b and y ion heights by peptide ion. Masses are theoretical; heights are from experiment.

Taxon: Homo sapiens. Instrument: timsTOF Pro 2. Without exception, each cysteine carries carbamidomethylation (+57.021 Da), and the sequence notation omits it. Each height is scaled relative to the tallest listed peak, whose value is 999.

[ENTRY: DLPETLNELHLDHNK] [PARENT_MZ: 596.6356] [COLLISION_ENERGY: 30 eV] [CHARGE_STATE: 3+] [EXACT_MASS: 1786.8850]
mass/charge | RelativeIntensity | Ion
---: | ---: | ---:
261.156 | 841 | y(2)
513.242 | 485 | y(4)
626.326 | 999 | y(5)
667.347 | 653 | y(11) 2+
763.385 | 732 | y(6)
780.394 | 910 | y(13) 2+
876.469 | 594 | y(7)
1119.554 | 89 | y(9)

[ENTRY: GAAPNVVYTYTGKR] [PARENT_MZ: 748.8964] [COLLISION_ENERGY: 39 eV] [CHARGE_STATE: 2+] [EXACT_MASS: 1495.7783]
mass/charge | RelativeIntensity | Ion
---: | ---: | ---:
303.214 | 495 | y(2)
360.235 | 583 | y(3)
411.199 | 752 | b(5)
510.267 | 999 | b(6)
609.336 | 902 | b(7)
624.346 | 460 | y(5)
725.394 | 778 | y(6)
873.446 | 460 | b(9)
888.457 | 760 | y(7)
987.526 | 336 | y(8)
1036.510 | 495 | b(10)
1086.594 | 407 | y(9)
1200.637 | 504 | y(10)

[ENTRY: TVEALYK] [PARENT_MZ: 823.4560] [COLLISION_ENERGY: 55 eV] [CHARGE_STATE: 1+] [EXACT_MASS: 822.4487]
mass/charge | RelativeIntensity | Ion
---: | ---: | ---:
310.176 | 803 | y(2)
330.166 | 659 | b(3)
401.203 | 999 | b(4)
423.260 | 618 | y(3)
494.297 | 865 | y(4)
514.287 | 494 | b(5)
623.340 | 814 | y(5)
722.408 | 216 | y(6)

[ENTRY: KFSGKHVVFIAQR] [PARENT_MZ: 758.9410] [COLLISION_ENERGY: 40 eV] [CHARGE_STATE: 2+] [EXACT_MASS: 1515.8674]
mass/charge | RelativeIntensity | Ion
---: | ---: | ---:
374.215 | 999 | y(3)
548.319 | 395 | b(5)
634.367 | 307 | y(5)
685.378 | 911 | b(6)
733.436 | 439 | y(6)
784.446 | 571 | b(7)
832.504 | 692 | y(7)
883.515 | 692 | b(8)
969.563 | 812 | y(8)

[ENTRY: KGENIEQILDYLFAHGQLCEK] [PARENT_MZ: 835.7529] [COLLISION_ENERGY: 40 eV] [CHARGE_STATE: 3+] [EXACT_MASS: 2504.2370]
mass/charge | RelativeIntensity | Ion
---: | ---: | ---:
652.330 | 706 | b(11) 2+
671.336 | 726 | b(6)
734.350 | 827 | y(6)
740.848 | 939 | y(12) 2+
799.394 | 494 | b(7)
853.932 | 979 | y(14) 2+
871.409 | 414 | y(7)
942.446 | 333 | y(8)
1035.536 | 525 | b(18) 2+
1089.515 | 636 | y(9)
1140.589 | 999 | b(10)
1303.653 | 898 | b(11)

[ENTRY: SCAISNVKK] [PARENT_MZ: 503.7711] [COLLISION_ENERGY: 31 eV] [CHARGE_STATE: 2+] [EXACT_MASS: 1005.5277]
mass/charge | RelativeIntensity | Ion
---: | ---: | ---:
248.070 | 371 | b(2)
275.208 | 421 | y(2)
319.107 | 675 | b(3)
374.276 | 291 | y(3)
488.319 | 434 | y(4)
519.223 | 270 | b(5)
575.351 | 738 | y(5)
633.266 | 164 | b(6)
688.435 | 379 | y(6)
732.334 | 384 | b(7)
759.472 | 999 | y(7)

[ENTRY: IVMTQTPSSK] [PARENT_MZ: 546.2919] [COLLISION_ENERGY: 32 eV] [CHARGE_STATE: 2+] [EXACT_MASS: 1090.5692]
mass/charge | RelativeIntensity | Ion
---: | ---: | ---:
213.160 | 315 | b(2)
321.177 | 208 | y(3)
344.200 | 170 | b(3)
418.230 | 633 | y(4)
445.248 | 229 | b(4)
519.277 | 216 | y(5)
647.336 | 236 | y(6)
674.354 | 150 | b(6)
748.384 | 544 | y(7)
879.424 | 999 | y(8)
945.471 | 150 | b(9)
978.492 | 351 | y(9)

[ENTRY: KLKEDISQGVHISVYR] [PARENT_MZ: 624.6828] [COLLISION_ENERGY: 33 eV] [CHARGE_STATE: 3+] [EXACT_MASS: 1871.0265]
mass/charge | RelativeIntensity | Ion
---: | ---: | ---:
338.182 | 862 | y(2)
524.283 | 558 | y(4)
614.351 | 274 | b(5)
618.341 | 431 | b(11) 2+
637.367 | 911 | y(5)
674.883 | 774 | b(12) 2+
751.884 | 833 | y(13) 2+
767.933 | 627 | b(14) 2+
774.426 | 539 | y(6)
815.931 | 999 | y(14) 2+
872.473 | 558 | y(15) 2+
930.516 | 539 | y(8)
942.525 | 372 | b(8)
999.547 | 607 | b(9)

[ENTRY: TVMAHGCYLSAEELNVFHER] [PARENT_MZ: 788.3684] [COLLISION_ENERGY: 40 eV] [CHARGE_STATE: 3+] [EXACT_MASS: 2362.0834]
mass/charge | RelativeIntensity | Ion
---: | ---: | ---:
403.201 | 761 | b(4)
441.220 | 507 | y(3)
460.691 | 960 | b(8) 2+
540.260 | 423 | b(5)
560.749 | 999 | b(10) 2+
588.289 | 776 | y(4)
660.789 | 676 | b(12) 2+
687.357 | 715 | y(5)
725.310 | 784 | b(13) 2+
757.312 | 392 | b(7)
801.400 | 407 | y(6)
803.897 | 645 | y(13) 2+
838.874 | 154 | b(15) 2+
914.484 | 784 | y(7)
920.375 | 269 | b(8)
980.952 | 599 | y(16) 2+
1016.471 | 77 | y(17) 2+
1033.459 | 415 | b(9)
1043.527 | 607 | y(8)
1081.991 | 377 | y(18) 2+
1120.491 | 315 | b(10)
1172.569 | 361 | y(9)
1243.607 | 584 | y(10)
1320.571 | 353 | b(12)
1330.639 | 146 | y(11)
1449.614 | 200 | b(13)

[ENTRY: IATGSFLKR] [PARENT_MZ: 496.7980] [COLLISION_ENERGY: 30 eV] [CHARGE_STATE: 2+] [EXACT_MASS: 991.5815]
mass/charge | RelativeIntensity | Ion
---: | ---: | ---:
303.214 | 264 | y(2)
416.298 | 365 | y(3)
563.366 | 412 | y(4)
577.298 | 385 | b(6)
650.398 | 754 | y(5)
690.382 | 330 | b(7)
707.420 | 525 | y(6)
808.468 | 999 | y(7)
818.477 | 218 | b(8)
879.505 | 288 | y(8)

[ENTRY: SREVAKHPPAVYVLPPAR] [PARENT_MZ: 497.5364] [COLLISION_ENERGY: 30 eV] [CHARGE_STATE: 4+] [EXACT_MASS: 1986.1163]
mass/charge | RelativeIntensity | Ion
---: | ---: | ---:
343.209 | 506 | y(3)
440.262 | 493 | y(4)
537.296 | 999 | b(10) 2+
543.289 | 553 | b(5)
553.346 | 633 | y(5)
586.830 | 653 | b(11) 2+
652.414 | 480 | y(6)
668.362 | 526 | b(12) 2+
671.383 | 226 | b(6)
774.438 | 699 | b(14) 2+
808.442 | 679 | b(7)
914.546 | 706 | y(8)

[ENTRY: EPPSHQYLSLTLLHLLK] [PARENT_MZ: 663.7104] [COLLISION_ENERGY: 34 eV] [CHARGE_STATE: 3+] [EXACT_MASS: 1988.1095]
mass/charge | RelativeIntensity | Ion
---: | ---: | ---:
373.281 | 337 | y(3)
419.281 | 999 | y(7) 2+
475.823 | 736 | y(8) 2+
510.340 | 466 | y(4)
623.424 | 882 | y(5)
657.413 | 196 | y(11) 2+
736.508 | 374 | y(6)
789.972 | 374 | y(13) 2+
837.556 | 319 | y(7)
882.014 | 405 | y(15) 2+
1037.672 | 515 | y(9)
1152.568 | 61 | b(10)
1441.878 | 319 | y(12)

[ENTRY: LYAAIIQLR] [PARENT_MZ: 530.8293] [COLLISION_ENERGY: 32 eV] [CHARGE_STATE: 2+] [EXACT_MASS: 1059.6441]
mass/charge | RelativeIntensity | Ion
---: | ---: | ---:
277.155 | 242 | b(2)
348.192 | 210 | b(3)
416.262 | 329 | y(3)
419.229 | 275 | b(4)
529.346 | 339 | y(4)
642.430 | 250 | y(5)
713.467 | 447 | y(6)
784.504 | 999 | y(7)
947.567 | 374 | y(8)

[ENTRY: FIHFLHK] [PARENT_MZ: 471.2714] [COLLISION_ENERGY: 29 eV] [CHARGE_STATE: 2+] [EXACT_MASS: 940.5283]
mass/charge | RelativeIntensity | Ion
---: | ---: | ---:
284.172 | 132 | y(2)
397.256 | 363 | y(3)
398.219 | 479 | b(3)
544.324 | 435 | y(4)
545.287 | 165 | b(4)
658.371 | 102 | b(5)
681.383 | 999 | y(5)
794.467 | 110 | y(6)
795.430 | 217 | b(6)